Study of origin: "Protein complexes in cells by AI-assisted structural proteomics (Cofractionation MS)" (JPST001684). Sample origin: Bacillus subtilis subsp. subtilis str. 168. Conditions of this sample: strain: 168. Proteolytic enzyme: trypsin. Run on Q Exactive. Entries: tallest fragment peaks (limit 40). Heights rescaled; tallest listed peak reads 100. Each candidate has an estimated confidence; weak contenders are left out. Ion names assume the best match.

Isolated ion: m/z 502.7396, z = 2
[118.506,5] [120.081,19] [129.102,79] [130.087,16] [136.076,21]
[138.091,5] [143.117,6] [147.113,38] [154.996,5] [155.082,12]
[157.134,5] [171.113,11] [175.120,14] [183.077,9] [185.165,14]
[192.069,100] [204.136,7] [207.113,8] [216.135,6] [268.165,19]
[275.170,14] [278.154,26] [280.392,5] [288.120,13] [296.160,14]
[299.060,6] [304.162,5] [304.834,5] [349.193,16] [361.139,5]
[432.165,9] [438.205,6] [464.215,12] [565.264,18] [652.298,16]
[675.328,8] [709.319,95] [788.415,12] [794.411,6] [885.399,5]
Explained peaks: 147.113 = y1 +K, 278.154 = y2 +M, 349.193 = y3 +A, 464.215 = y4 +D, 565.264 = y5 +T, 652.298 = y6 +S, 709.319 = y7 +G, 183.077 = b2 +(pyro)-QA, 296.160 = b3 +I, 129.102 = y1-H2O, 130.087 = y1-NH3, 155.082 = a2, 268.165 = a3, 143.117 = int IG-CO, 171.113 = int IG, 288.120 = int TDA
First choice: (pyro)-QAIGSTDAMK [0.99]
Mods: cyclisation to pyroglutamate on the N-terminus
Molecular formula: C41H69N11O16S
Theoretical neutral mass: 1003.4644 Da
Mass error: +0.2 ppm
Bonds covered: 8 of 9
Organism: Bacillus subtilis
Measured neutral mass: 1003.465 Da
Order taken from the database: Q1-A2